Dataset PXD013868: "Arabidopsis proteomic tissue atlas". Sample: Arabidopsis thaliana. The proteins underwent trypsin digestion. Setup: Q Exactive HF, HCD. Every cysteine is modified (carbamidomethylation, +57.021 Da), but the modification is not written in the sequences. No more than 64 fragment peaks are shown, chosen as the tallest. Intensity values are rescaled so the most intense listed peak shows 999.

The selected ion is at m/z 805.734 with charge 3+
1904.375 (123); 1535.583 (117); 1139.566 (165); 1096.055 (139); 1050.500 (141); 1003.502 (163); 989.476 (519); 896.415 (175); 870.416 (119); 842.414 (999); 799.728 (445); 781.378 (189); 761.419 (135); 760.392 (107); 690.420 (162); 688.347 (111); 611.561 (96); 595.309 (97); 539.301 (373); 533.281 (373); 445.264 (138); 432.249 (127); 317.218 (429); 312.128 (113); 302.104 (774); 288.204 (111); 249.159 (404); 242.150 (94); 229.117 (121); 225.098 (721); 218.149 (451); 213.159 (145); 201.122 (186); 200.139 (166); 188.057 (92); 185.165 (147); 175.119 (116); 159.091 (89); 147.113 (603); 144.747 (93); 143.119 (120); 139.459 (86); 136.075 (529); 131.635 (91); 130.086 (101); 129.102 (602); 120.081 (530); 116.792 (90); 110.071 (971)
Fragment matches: y1 (147.11), y2 (218.15), y3 (317.22), y4 (432.25), y7 (761.42), y8++ (445.26), y13++ (760.39), y19++ (1096.06), y20++ (1139.57), b2 (225.10), b3 (312.13), b7 (781.38), b8 (896.42), y1-H2O (129.10), y1-NH3 (130.09), y2-H2O (200.14), y2-NH3 (201.12), precursor-H2O+++ (799.73), int. VE (229.12), int. QI (242.15), immonium H (110.07)
Putative IDs:
1) HSSVEQIDICEIDKMVVDVAK	high
Mods: only the fixed ones
Formula: C102H171N27O36S2
Calculated mass: 2414.1821 Da
Cleavages seen: 11 of 20
Source protein: Spermidine synthase 2 (SPDSYN2, O48661)
Location: 145-165
Organism: Arabidopsis thaliana
Neutral mass: 2414.180 Da
Stretches of unproven order: V4-I7, I9-D13, M15-V17